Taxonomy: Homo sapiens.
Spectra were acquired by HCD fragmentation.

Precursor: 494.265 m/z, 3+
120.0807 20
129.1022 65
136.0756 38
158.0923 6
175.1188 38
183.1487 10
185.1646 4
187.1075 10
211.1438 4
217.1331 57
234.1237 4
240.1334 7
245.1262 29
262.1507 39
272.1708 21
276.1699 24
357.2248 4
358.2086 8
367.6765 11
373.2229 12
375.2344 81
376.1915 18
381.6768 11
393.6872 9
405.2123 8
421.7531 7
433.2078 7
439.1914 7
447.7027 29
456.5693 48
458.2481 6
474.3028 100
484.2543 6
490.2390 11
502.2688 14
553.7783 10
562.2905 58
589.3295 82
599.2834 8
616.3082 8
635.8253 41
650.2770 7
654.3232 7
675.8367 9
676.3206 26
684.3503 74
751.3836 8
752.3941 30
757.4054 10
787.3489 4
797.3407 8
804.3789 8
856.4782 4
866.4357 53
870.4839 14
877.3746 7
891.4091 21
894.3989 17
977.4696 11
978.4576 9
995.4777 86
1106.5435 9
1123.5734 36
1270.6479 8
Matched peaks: {"y1 +R": 175.1188, "y2 +S": 262.1507, "y3 +L": 375.2344, "y4 +V": 474.3028, "y5 +D": 589.3295, "y6 +Y": 752.3941, "y7 +N": 866.4357, "y8 +E": 995.4777, "y9 +K": 1123.5734, "y9^2": 562.2905, "y10 +F": 1270.6479, "y10^2": 635.8253, "y11^2 +P": 684.3503, "y11^3": 456.5693, "b2 +IP": 211.1438, "b3 +F": 358.2086, "b9": 1106.5435, "b9^2": 553.7783, "y1-NH3": 158.0923, "y2-NH3": 245.1262, "y3-H2O": 357.2248, "y8-H2O": 977.4696, "y8-NH3": 978.4576, "y11-NH3^2": 675.8367, "a2": 183.1487, "FK internal": 276.1699, "PFK internal": 373.2229, "FKE internal": 405.2123, "PFKE internal": 502.2688, "PFKEN internal": 616.3082, "F immonium": 120.0807, "Y immonium": 136.0756}
Leading candidate: IPFKENYDVLSR
Posterior probability: 0.99
Formula: C68H105N17O20
Monoisotopic mass: 1479.7722 Da
Backbone bonds with an ion: 11 of 11
Protein match: Metallophosphoesterase 1 (MPPE1, Q53F39)
Organism: Homo sapiens
Neutral mass: 1479.773 Da
Residues whose order the peaks leave open: none